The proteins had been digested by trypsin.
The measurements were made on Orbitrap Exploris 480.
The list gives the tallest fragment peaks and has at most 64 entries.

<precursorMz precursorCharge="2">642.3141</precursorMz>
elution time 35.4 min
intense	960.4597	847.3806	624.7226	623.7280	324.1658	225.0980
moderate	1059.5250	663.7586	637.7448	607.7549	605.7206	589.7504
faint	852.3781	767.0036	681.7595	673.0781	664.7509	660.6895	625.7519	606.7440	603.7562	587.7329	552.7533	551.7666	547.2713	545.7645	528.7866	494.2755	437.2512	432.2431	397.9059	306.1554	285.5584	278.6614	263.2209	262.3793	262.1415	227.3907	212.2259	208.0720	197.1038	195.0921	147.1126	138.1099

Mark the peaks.
147.1126 -> y1 +K; 262.1415 -> y2 +D; 432.2431 -> y4 +AV; 547.2713 -> y5 +D; 847.3806 -> y8 +GQD; 960.4597 -> y9 +I; 1059.5250 -> y10 +V; 225.0980 -> b2 +SH; 324.1658 -> b3 +V; 437.2512 -> b4 +I; 494.2755 -> b5 +G; 852.3781 -> b8 +QDD; 306.1554 -> b3-H2O; 197.1038 -> a2

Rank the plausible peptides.
SHVIGQDDAVDK (0.99)

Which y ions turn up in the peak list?
y1, y2, y4, y5, y8, y9 and y10.